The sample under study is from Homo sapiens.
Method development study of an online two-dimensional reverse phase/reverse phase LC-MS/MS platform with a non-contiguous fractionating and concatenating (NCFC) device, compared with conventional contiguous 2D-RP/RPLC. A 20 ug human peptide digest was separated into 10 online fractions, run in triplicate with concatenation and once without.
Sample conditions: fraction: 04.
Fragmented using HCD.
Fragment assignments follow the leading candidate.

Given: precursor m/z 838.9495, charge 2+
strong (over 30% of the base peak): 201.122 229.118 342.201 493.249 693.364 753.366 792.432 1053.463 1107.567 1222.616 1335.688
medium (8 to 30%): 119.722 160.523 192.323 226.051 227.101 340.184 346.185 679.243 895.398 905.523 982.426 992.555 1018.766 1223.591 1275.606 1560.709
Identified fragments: 201.122 a2+, 229.118 b2+, 342.201 b3+, 346.185 y3+, 493.249 y4+, 693.364 y6+, 792.432 y7+, 905.523 y8+, 992.555 y9+, 1107.567 y10+, 1222.616 y11+, 1335.688 y12+
Putative peptide: DLLLDDSLVSIFGNR (99%)
Calculated mass: 1675.8781 Da
Explained intensity: 73%
Bond coverage: 10 of 14
Species: Homo sapiens